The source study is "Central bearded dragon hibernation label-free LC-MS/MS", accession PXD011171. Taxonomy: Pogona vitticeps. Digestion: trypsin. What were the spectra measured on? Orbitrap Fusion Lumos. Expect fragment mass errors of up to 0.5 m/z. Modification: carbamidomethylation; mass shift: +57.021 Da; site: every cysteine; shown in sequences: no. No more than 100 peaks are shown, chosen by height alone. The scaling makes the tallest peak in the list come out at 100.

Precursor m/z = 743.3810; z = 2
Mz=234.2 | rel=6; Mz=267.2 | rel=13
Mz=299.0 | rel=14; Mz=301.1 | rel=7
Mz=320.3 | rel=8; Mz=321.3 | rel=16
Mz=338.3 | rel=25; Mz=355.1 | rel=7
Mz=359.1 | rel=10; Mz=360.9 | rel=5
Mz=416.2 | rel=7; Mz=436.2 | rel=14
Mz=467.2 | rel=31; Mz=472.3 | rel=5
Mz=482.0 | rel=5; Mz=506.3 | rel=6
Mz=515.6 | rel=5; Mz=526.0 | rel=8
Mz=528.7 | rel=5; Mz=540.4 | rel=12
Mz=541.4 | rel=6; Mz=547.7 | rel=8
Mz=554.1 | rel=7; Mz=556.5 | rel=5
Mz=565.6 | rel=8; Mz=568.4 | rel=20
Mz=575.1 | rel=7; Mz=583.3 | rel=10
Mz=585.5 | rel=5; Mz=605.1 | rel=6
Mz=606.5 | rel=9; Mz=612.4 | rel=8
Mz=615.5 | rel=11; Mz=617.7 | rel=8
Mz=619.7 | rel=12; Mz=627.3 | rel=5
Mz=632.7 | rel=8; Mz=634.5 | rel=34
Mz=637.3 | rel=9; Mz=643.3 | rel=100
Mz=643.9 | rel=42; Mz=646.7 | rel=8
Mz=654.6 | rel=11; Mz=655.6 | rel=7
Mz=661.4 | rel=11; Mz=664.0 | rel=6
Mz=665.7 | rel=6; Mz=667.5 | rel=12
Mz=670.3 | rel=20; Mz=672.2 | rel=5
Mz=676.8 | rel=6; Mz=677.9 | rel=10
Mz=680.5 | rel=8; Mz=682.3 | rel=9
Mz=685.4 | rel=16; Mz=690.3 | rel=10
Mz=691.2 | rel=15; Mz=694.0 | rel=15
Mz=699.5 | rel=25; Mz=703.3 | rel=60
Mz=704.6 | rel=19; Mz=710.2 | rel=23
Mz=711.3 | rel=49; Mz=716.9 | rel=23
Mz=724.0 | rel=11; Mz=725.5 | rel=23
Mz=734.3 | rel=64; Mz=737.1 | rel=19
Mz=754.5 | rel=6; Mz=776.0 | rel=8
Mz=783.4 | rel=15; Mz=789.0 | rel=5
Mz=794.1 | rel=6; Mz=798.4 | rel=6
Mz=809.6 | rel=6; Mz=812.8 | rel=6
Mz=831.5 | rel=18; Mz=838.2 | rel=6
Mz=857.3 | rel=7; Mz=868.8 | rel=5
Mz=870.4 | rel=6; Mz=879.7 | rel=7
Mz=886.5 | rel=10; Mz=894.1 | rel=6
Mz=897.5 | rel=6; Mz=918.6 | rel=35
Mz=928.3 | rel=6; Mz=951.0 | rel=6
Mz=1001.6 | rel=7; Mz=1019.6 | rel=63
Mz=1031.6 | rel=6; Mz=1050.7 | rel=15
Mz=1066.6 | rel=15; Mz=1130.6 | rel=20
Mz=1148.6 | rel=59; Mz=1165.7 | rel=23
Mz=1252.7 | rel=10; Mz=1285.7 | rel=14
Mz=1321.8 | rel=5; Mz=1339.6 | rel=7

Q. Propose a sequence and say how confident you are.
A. SLHETSKPAVDSSK [very strong, 99%]

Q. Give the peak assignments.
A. 234.2 = y2, 320.3 = b3-H2O, 321.3 = y3, 338.3 = b3, 436.2 = y4, 467.2 = b4, 526.0 = b10 2+, 540.4 = a5, 568.4 = b5, 627.3 = a6, 634.5 = y12-H2O 2+, 637.3 = b6-H2O, 643.3 = y12 2+, 685.4 = y7-H2O, 703.3 = y7, 734.3 = p-H2O 2+, 783.4 = b7, 831.5 = y8, 918.6 = y9, 1001.6 = y10-H2O, 1019.6 = y10, 1050.7 = b10, 1148.6 = y11, 1165.7 = b11, 1252.7 = b12, 1285.7 = y12, 1321.8 = b13-H2O

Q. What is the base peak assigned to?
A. The peak at m/z 643.3 belongs to y12 2+, i.e. the last 12 residues (HETSKPAVDSSK), charge 2+.

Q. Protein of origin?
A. Ankyrin-3 isoform X1 (ANK3, A0ABM5G0R0), residues 4283 to 4296.

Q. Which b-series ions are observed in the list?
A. b3, b4, b5, b7, b10, b11 and b12.

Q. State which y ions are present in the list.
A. y2, y3, y4, y7, y8, y9, y10, y11 and y12.